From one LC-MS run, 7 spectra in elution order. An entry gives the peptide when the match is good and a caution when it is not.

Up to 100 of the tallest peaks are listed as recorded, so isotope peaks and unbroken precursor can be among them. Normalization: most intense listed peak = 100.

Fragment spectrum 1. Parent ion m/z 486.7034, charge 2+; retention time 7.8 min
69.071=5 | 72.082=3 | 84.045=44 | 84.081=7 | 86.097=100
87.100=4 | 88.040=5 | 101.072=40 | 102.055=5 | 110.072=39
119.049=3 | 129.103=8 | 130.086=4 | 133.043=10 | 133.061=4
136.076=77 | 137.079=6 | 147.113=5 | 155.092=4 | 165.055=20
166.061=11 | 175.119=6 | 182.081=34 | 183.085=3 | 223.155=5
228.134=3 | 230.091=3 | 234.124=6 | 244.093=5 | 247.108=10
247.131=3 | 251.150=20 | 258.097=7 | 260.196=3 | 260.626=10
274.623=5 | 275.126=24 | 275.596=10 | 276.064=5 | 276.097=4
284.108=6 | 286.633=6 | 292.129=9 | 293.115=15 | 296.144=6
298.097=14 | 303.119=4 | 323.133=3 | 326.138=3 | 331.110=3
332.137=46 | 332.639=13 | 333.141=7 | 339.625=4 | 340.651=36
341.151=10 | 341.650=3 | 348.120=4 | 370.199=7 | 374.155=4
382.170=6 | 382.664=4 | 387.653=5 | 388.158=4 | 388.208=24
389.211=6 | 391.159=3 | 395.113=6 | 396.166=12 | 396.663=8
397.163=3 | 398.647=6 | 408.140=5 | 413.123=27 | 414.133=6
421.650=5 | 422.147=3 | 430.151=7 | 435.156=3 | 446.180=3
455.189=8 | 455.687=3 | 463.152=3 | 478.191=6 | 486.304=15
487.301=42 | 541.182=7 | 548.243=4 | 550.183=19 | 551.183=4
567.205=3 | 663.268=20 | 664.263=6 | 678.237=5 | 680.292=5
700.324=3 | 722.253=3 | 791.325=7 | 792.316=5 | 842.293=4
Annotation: 182.081 (y1), 722.253 (y5), 251.150 (b2), 388.208 (b3), 548.243 (b4), 274.623 (b4(2+)), 663.268 (b5), 332.137 (b5(2+)), 791.325 (b6), 396.166 (b6(2+)), 292.129 (y2-H2O), 293.115 (y2-NH3), 408.140 (y3-NH3), 842.293 (y6-NH3), 421.650 (y6-NH3(2+)), 370.199 (b3-H2O), 323.133 (b5-H2O(2+)), 387.653 (b6-NH3(2+)), 223.155 (a2), 478.191 (prec-NH3(2+)), 244.093 (internal DQ), 247.131 (internal HH-CO), 275.126 (internal HH), 276.064 (internal C(+57.02)D), 298.097 (internal HC(+57.02)), 413.123 (internal HC(+57.02)D), 435.156 (internal HHC(+57.02)), 541.182 (internal HC(+57.02)DQ), 550.183 (internal HHC(+57.02)D), 84.045 (Imm-Q-NH3), 86.097 (Imm-L/I), 88.040 (Imm-D), 101.072 (Imm-Q), 110.072 (Imm-H), 133.043 (Imm-C(cam)), 136.076 (Imm-Y), 87.100 (Imm-L/I iso1), 137.079 (Imm-Y iso1), 183.085 (y1 iso1), 332.639 (b5(2+) iso1), 333.141 (b5(2+) iso2), 388.158 (b6-NH3(2+) iso1), 389.211 (b3 iso1), 551.183 (internal HHC(+57.02)D iso1)
Call: IHHC(+57.02)DQY
Conf.: fairly confident, 90%
Elemental formula: C41H57N13O13S | Theoretical neutral mass: 971.3920 Da | Matched intensity: 65% | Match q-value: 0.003 | Measured neutral mass: 971.392 Da | Order not fixed by the main ion series: I1-H2

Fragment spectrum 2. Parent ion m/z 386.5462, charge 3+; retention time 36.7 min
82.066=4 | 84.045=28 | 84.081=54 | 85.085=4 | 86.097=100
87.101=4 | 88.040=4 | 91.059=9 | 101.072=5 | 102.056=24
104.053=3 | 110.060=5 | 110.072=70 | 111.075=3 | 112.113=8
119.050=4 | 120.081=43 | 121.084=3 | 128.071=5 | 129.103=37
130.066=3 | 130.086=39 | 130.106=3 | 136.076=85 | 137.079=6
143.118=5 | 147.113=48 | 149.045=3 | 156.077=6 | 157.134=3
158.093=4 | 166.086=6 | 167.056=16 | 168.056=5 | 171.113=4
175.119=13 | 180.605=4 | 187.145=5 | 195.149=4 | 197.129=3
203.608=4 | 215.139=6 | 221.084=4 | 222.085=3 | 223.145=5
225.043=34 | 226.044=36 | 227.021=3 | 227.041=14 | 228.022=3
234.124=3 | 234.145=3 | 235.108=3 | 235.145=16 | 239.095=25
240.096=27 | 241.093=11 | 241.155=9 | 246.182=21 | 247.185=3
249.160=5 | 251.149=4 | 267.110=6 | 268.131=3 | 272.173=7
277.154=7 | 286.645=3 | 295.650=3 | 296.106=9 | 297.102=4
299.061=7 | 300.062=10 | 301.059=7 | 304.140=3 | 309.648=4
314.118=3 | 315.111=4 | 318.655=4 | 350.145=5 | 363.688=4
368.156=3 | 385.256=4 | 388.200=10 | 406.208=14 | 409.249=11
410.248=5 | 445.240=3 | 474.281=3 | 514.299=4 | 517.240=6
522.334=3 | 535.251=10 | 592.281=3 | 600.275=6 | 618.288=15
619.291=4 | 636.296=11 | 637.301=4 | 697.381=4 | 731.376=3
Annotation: 147.113 (y1), 246.182 (y2), 409.249 (y3), 522.334 (y4), 445.240 (y7(2+)), 406.208 (b3), 203.608 (b3(2+)), 535.251 (b4), 268.131 (b4(2+)), 636.296 (b5), 318.655 (b5(2+)), 129.103 (y1-H2O), 130.086 (y1-NH3), 388.200 (b3-H2O), 517.240 (b4-H2O), 618.288 (b5-H2O), 309.648 (b5-H2O(2+)), 731.376 (b6-H2O), 128.071 (a1), 241.155 (a2), 187.145 (internal TL-CO), 197.129 (internal TL-H2O), 215.139 (internal TL), 249.160 (internal LY-CO), 251.149 (internal IH), 267.110 (internal HE), 277.154 (internal LY), 350.145 (internal HET-H2O), 368.156 (internal HET), 84.045 (Imm-E-H2O), 84.081 (Imm-K-NH3), 86.097 (Imm-L/I), 102.056 (Imm-E), 110.072 (Imm-H), 136.076 (Imm-Y), 85.085 (Imm-K-NH3 iso1), 87.101 (Imm-L/I iso1), 111.075 (Imm-H iso1), 130.106 (y1-H2O iso1), 137.079 (Imm-Y iso1), 247.185 (y2 iso1), 410.248 (y3 iso1), 619.291 (b5-H2O iso1), 637.301 (b5 iso1)
Call: (+26.02)-EIHETLYVK
Conf.: leaning, 70%
Measured neutral mass: 1156.617 Da

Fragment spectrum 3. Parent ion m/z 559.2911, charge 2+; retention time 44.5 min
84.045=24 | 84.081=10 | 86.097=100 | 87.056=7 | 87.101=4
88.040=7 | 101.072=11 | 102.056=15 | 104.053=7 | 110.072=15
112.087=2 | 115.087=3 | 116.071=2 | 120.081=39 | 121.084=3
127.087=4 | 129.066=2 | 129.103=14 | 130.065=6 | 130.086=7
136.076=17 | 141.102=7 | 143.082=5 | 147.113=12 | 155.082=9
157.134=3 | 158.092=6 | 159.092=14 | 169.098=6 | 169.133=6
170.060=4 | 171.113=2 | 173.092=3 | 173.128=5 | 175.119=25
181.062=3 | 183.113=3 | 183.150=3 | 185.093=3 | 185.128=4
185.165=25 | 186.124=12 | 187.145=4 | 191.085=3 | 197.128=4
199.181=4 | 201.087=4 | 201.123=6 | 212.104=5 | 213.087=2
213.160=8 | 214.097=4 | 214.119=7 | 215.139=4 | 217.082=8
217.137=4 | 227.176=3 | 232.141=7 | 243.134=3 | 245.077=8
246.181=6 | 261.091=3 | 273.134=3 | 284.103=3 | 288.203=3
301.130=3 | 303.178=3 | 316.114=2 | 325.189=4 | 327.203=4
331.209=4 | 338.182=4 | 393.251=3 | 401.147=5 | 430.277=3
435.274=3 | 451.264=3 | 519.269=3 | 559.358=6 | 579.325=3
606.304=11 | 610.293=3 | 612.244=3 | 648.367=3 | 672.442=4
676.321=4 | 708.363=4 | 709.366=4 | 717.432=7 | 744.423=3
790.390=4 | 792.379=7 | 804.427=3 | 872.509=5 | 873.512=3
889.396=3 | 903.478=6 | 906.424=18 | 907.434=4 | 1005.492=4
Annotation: 147.113 (y1), 246.181 (y2), 393.251 (y3), 717.432 (y6), 155.082 (b2), 401.147 (b4), 612.244 (b6), 129.103 (y1-H2O), 130.086 (y1-NH3), 127.087 (a2), 325.189 (internal PNI), 84.081 (Imm-K-NH3), 86.097 (Imm-L/I), 87.056 (Imm-N), 88.040 (Imm-D), 104.053 (Imm-M), 120.081 (Imm-F), 87.101 (Imm-L/I iso1), 121.084 (Imm-F iso1)
Call: PGMDPNIFVK
Conf.: leaning, 75%
Measured neutral mass: 1116.568 Da

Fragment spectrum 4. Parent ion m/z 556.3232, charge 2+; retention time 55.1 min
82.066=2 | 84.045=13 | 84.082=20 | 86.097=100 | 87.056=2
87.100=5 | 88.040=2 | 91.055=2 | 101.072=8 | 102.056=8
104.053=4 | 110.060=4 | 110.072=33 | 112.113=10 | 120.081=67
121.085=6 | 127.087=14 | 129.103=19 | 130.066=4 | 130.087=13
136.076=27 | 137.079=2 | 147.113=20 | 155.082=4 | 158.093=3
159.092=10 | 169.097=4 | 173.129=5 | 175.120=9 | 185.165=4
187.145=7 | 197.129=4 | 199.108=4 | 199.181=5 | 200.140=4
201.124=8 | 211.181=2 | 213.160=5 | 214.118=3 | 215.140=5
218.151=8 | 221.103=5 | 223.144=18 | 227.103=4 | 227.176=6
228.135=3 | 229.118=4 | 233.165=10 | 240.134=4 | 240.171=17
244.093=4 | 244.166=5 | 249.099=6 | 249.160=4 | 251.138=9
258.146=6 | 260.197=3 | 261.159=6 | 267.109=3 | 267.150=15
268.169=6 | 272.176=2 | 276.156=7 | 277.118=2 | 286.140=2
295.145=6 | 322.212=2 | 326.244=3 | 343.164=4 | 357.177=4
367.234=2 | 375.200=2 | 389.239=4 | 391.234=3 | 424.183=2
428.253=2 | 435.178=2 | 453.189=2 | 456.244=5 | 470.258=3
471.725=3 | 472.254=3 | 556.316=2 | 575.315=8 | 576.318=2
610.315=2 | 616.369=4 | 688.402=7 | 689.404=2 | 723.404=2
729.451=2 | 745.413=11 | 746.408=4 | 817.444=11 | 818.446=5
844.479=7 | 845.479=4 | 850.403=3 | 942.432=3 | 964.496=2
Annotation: 147.113 (y1), 276.156 (y2), 389.239 (y3), 616.369 (y5), 745.413 (y6), 844.479 (y7), 155.082 (b1), 268.169 (b2), 367.234 (b3), 610.315 (b5), 723.404 (b6), 129.103 (y1-H2O), 130.087 (y1-NH3), 258.146 (y2-H2O), 251.138 (b2-NH3), 127.087 (a1), 240.171 (a2), 343.164 (internal VEN), 357.177 (internal ENL), 456.244 (internal LVEN), 470.258 (internal ENLI), 84.045 (Imm-E-H2O), 84.082 (Imm-K-NH3), 86.097 (Imm-L/I), 87.056 (Imm-N), 101.072 (Imm-Q), 102.056 (Imm-E), 87.100 (Imm-L/I iso1), 845.479 (y7 iso1)
Call: (+26.02)-QLVENLIEK
Conf.: fairly confident, 85%
Theoretical neutral mass: 1110.6285 Da | Matched intensity: 42% | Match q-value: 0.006 | Measured neutral mass: 1110.632 Da | Order not fixed by the main ion series: none

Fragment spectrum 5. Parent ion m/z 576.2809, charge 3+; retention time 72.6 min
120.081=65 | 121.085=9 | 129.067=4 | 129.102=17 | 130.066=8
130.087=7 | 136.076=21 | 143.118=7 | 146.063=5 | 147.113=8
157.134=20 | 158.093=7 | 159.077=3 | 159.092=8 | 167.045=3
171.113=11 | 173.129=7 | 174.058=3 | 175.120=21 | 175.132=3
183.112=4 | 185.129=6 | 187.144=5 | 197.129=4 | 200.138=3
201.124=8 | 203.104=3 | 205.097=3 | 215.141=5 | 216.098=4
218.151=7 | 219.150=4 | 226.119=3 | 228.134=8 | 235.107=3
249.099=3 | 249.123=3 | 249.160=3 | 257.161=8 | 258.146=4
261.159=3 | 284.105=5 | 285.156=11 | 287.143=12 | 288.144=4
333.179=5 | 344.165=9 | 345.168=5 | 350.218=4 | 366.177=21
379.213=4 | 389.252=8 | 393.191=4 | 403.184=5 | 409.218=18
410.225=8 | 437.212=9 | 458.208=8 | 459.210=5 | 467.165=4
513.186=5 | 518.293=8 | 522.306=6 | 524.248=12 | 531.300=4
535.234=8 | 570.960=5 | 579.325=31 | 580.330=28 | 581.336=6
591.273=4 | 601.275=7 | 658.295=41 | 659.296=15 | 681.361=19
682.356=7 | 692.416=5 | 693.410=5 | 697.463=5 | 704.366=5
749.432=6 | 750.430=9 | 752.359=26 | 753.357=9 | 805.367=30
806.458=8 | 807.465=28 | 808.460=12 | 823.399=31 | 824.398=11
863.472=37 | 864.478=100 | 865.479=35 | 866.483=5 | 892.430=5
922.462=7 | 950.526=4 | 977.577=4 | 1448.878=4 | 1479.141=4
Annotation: 147.113 (y1), 261.159 (y2), 601.275 (y5), 658.295 (y6), 805.367 (y7), 403.184 (y7(2+)), 366.177 (b3), 437.212 (b4), 524.248 (b5), 752.359 (b7), 823.399 (b8), 922.462 (b9), 129.102 (y1-H2O), 130.087 (y1-NH3), 201.124 (a2), 409.218 (a4), 120.081 (Imm-F), 159.092 (Imm-W), 121.085 (Imm-F iso1), 410.225 (a4 iso1), 659.296 (y6 iso1), 753.357 (b7 iso1), 824.398 (b8 iso1)
Call: DLHASLDAVFGGN(-17.03)WNK
Conf.: tentative, 40%
Also possible: DLHASLDAVFGGNWN(-17.03)K (doubtful, 30%)
These differ only in where the modification sits.
Measured neutral mass: 1725.821 Da

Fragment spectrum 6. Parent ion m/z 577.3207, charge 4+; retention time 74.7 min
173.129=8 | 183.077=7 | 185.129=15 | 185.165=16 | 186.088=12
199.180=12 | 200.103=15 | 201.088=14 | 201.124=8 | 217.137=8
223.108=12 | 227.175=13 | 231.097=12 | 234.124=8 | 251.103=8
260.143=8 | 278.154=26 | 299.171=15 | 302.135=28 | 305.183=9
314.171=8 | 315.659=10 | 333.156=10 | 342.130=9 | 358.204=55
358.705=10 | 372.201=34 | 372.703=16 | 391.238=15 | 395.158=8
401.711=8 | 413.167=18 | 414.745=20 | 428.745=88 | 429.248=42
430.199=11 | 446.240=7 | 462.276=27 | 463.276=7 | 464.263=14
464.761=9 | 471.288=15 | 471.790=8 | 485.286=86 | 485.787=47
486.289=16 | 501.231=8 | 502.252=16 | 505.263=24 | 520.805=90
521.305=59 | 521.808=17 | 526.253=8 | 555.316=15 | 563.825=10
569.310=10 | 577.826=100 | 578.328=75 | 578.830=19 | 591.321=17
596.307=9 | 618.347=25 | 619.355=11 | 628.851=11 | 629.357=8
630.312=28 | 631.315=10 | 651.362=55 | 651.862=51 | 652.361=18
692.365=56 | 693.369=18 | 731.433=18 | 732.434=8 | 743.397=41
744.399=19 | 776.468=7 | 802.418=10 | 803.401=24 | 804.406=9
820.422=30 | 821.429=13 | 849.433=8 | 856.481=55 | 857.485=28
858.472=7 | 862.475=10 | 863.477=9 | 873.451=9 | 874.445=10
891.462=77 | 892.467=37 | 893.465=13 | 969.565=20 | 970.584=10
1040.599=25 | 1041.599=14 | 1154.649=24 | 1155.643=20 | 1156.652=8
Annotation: 278.154 (y2), 391.238 (y3), 462.276 (y4), 591.321 (y5), 692.365 (y6), 820.422 (y7), 891.462 (y8), 446.240 (y8(2+)), 502.252 (b5), 630.312 (b6), 315.659 (b6(2+)), 743.397 (b7), 372.201 (b7(2+)), 856.481 (b8), 428.745 (b8(2+)), 969.565 (b9), 485.286 (b9(2+)), 1040.599 (b10), 520.805 (b10(2+)), 1154.649 (b11), 651.362 (b12(2+)), 260.143 (y2-H2O), 802.418 (y7-H2O), 803.401 (y7-NH3), 401.711 (y7-H2O(2+)), 873.451 (y8-H2O), 569.310 (b11-NH3(2+)), 183.077 (internal EA-H2O), 185.129 (internal LA), 186.088 (internal AN), 199.180 (internal IL-CO), 200.103 (internal AQ), 201.088 (internal EA), 227.175 (internal IL), 231.097 (internal TE), 299.171 (internal LAN), 302.135 (internal TEA), 314.171 (internal EAL), 333.156 (internal ANF), 372.703 (b7(2+) iso1), 429.248 (b8(2+) iso1), 463.276 (y4 iso1), 485.787 (b9(2+) iso1), 486.289 (b9(2+) iso2), 521.305 (b10(2+) iso1), 521.808 (b10(2+) iso2), 631.315 (b6 iso1), 651.862 (b12(2+) iso1), 652.361 (b12(2+) iso2), 693.369 (y6 iso1), 744.399 (b7 iso1), 804.406 (y7-NH3 iso1), 821.429 (y7 iso1), 857.485 (b8 iso1), 892.467 (y8 iso1), 893.465 (y8 iso2), 1041.599 (b10 iso1), 1155.643 (b11 iso1), 1156.652 (b11 iso2)
Call: GGLHHQILLANFLAQTEALMK as its M+1 isotope
Conf.: confident, 99%
Elemental formula: C104H169N29O28S | Theoretical neutral mass: 2304.2413 Da | Matched intensity: 70% | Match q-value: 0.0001 | Measured neutral mass: 2305.254 Da (M+1 peak) | Order not fixed by the main ion series: G1-H5, M20-K21

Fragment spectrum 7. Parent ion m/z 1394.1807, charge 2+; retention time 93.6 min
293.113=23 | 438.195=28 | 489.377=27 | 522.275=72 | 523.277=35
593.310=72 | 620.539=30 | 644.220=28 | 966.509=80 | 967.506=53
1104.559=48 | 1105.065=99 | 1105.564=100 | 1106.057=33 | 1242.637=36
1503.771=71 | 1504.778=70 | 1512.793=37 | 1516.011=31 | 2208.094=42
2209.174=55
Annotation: 522.275 (y4), 593.310 (y5), 966.509 (y8), 2208.094 (y19), 1104.559 (y19(2+)), 293.113 (b2), 438.195 (internal PPNE), 523.277 (y4 iso1), 967.506 (y8 iso1), 1105.065 (y19(2+) iso1), 1105.564 (y19(2+) iso2), 1106.057 (y19(2+) iso3)
Call: YEQSAPPNEFLSAWSIPYIAPMFK as its M+1 isotope
Conf.: tentative, 50%
Also possible: YEQ(+0.98)SAPPNEFLSAWSIPYIAPMFK (doubtful, 10%)
The extra dalton could be deamidation or an isotope peak.
Measured neutral mass: 2786.347 Da (M+1 peak)

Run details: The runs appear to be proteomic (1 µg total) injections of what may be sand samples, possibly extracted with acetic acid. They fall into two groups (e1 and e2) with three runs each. Cleaved with trypsin. Method used for fragmentation: HCD.